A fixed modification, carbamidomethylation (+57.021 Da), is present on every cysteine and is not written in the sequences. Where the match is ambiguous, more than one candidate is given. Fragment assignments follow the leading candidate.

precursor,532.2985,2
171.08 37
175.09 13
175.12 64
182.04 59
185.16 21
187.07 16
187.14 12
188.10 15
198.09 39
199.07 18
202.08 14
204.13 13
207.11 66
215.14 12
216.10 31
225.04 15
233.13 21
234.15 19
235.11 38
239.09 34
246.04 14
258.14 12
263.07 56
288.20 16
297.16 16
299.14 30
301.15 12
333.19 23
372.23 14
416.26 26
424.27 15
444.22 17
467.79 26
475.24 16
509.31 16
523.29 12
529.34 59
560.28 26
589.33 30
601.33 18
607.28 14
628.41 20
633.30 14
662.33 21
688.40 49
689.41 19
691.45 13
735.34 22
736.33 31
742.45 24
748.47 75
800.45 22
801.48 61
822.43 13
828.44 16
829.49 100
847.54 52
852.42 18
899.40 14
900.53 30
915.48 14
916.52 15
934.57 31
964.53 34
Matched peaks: 175.12 (y1) | 416.26 (y3) | 529.34 (y4) | 628.41 (y5) | 742.45 (y6) | 829.49 (y7) | 235.11 (b2) | 207.11 (a2) | 301.15 (int(SNV))
ID: YASNVIIQR - 99%
Precursor mass error: +0.2 ppm
Cleavages seen: 6 of 8
Cleavage: one end was not made by the enzyme
Order taken from the database: Y1-A2, I7-Q8

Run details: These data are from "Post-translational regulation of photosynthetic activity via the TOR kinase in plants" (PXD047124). Species: Nicotiana benthamiana. Experimental condition: material: leaf; treatment: biotin labelling; time: 2 h; extract: streptavidin enrichment of biotinylated proteins. Peptides were generated by digestion with trypsin. The mass spectrometer used was Q Exactive, with HCD as the fragmentation method.